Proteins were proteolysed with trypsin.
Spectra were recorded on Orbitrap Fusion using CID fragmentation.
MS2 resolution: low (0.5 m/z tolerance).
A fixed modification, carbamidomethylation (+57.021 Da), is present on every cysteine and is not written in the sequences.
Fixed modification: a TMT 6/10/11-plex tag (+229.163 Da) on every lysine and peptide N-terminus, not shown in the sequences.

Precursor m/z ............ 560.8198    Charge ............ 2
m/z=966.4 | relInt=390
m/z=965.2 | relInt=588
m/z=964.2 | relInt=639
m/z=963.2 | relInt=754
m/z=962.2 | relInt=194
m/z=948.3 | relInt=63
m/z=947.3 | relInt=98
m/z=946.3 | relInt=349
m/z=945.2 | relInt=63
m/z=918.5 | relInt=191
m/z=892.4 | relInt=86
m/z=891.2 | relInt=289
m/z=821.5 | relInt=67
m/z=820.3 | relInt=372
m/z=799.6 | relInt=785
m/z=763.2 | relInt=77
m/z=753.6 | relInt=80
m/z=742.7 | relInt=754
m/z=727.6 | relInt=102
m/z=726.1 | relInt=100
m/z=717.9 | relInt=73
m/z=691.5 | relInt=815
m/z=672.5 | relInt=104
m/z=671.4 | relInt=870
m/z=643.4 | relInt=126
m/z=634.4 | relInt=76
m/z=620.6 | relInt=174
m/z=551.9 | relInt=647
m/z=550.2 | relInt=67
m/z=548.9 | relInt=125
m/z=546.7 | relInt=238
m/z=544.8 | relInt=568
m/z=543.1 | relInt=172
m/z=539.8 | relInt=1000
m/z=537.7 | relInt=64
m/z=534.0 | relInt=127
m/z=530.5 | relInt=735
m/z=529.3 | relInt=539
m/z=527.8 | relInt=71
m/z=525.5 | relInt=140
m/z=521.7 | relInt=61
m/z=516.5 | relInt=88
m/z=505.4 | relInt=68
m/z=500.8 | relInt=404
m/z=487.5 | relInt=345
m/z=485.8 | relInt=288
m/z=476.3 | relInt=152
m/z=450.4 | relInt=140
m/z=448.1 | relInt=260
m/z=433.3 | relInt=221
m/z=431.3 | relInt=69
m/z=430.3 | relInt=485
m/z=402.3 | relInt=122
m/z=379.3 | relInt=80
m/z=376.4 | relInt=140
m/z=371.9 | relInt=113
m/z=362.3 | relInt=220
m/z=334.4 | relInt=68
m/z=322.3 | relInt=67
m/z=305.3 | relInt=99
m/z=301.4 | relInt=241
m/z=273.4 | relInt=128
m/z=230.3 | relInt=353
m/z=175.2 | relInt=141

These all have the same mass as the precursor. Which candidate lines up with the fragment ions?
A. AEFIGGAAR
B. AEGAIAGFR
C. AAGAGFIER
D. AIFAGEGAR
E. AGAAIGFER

Option B: AEGAIAGFR. Number of matched b and y ions: 8 for A, 14 for B, 5 for C, 4 for D and 5 for E.

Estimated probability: 0.99
Ion assignments: 175.2 y1, 273.4 a1, 301.4 b1, 305.3 y2-NH3, 322.3 y2, 362.3 y3-NH3, 379.3 y3, 402.3 a2, 430.3 b2, 431.3 b2 iso1, 433.3 y4-NH3, 450.4 y4, 487.5 b3, 551.9 prec-H2O 2+, 634.4 y6, 671.4 b5, 672.5 b5 iso1, 691.5 y7, 742.7 b6, 799.6 b7, 820.3 y8, 821.5 y8 iso1